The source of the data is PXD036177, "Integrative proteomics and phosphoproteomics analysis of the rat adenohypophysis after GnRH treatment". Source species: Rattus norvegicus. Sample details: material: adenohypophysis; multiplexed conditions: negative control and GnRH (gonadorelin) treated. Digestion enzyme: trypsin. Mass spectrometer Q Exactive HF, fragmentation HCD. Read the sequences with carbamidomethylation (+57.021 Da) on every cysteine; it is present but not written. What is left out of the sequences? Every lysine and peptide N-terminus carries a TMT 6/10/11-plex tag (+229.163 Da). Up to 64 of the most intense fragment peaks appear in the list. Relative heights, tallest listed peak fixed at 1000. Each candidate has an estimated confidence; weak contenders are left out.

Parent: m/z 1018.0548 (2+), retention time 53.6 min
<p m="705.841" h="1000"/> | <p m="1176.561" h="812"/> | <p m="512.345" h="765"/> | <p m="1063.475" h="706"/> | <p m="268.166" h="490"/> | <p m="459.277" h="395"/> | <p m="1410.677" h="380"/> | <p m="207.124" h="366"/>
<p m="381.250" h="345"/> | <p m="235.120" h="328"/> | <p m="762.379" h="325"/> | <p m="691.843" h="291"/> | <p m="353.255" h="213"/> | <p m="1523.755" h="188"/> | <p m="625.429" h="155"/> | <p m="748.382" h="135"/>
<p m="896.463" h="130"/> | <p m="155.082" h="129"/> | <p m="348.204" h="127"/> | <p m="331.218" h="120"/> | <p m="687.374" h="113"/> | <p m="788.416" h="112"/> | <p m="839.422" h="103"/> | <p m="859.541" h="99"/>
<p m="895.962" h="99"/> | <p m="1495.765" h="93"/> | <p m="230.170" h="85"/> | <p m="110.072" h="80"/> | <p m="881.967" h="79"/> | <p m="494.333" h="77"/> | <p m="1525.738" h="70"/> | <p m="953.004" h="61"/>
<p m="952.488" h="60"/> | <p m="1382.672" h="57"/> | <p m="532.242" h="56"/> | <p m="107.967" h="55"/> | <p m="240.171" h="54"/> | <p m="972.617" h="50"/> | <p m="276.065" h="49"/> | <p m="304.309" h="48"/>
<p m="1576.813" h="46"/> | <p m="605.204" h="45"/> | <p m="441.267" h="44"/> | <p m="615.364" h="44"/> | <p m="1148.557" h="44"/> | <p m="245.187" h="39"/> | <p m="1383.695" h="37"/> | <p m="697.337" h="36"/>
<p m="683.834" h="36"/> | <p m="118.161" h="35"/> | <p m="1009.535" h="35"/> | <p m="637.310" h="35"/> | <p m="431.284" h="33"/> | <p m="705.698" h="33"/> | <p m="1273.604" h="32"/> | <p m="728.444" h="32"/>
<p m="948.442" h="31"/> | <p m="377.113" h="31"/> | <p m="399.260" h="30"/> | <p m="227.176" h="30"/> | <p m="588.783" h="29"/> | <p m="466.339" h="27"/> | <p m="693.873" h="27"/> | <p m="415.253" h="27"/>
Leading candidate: TQPMTCDLPHLPGLLL
Confidence: near certain, 99%
Modifications: only the fixed ones
Elemental formula: C88[13C]4H152N21[15N]O25S2
Monoisotopic mass: 2034.0845 Da
Explained intensity: 83%
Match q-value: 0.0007
Precursor neutral mass: 2034.095 Da
Peptide ends: one end was not made by the enzyme
Order not fixed by the main ion series: P3-M4, P12-G13
Ion assignments:
<p m="705.841" h="1000"/> b10++ | <p m="1176.561" h="812"/> b8+ | <p m="512.345" h="765"/> y5+ | <p m="1063.475" h="706"/> b7+ | <p m="268.166" h="490"/> LPG internal | <p m="459.277" h="395"/> b2+ | <p m="1410.677" h="380"/> b10+ | <p m="207.124" h="366"/> PH-CO internal
<p m="381.250" h="345"/> LPGL internal | <p m="235.120" h="328"/> PH internal | <p m="762.379" h="325"/> b11++ | <p m="691.843" h="291"/> unknown | <p m="353.255" h="213"/> unknown | <p m="1523.755" h="188"/> b11+ | <p m="625.429" h="155"/> y6+ | <p m="748.382" h="135"/> unknown
<p m="896.463" h="130"/> b14++ isotope | <p m="155.082" h="129"/> PG internal | <p m="348.204" h="127"/> LPH internal | <p m="331.218" h="120"/> b1+ | <p m="687.374" h="113"/> b4+ | <p m="788.416" h="112"/> b5+ | <p m="839.422" h="103"/> b13++ | <p m="859.541" h="99"/> y8+
<p m="895.962" h="99"/> b14++ | <p m="1495.765" h="93"/> a11+ | <p m="230.170" h="85"/> cleaved tag | <p m="110.072" h="80"/> Imm-H | <p m="881.967" h="79"/> unknown | <p m="494.333" h="77"/> unknown | <p m="1525.738" h="70"/> unknown | <p m="953.004" h="61"/> unknown
<p m="952.488" h="60"/> unknown | <p m="1382.672" h="57"/> a10+ | <p m="532.242" h="56"/> unknown | <p m="107.967" h="55"/> unknown | <p m="240.171" h="54"/> unknown | <p m="972.617" h="50"/> y9+ | <p m="276.065" h="49"/> CD internal | <p m="304.309" h="48"/> unknown
<p m="1576.813" h="46"/> y14+ | <p m="605.204" h="45"/> PMTCD internal | <p m="441.267" h="44"/> b2-H2O+ | <p m="615.364" h="44"/> PHLPGL internal | <p m="1148.557" h="44"/> unknown | <p m="245.187" h="39"/> y2+ | <p m="1383.695" h="37"/> unknown | <p m="697.337" h="36"/> unknown
<p m="683.834" h="36"/> unknown | <p m="118.161" h="35"/> unknown | <p m="1009.535" h="35"/> precursor-NH3++ | <p m="637.310" h="35"/> unknown | <p m="431.284" h="33"/> a2+ | <p m="705.698" h="33"/> unknown | <p m="1273.604" h="32"/> b9+ | <p m="728.444" h="32"/> unknown
<p m="948.442" h="31"/> b6+ | <p m="377.113" h="31"/> TCD internal | <p m="399.260" h="30"/> unknown | <p m="227.176" h="30"/> y2-H2O+ | <p m="588.783" h="29"/> unknown | <p m="466.339" h="27"/> unknown | <p m="693.873" h="27"/> unknown | <p m="415.253" h="27"/> unknown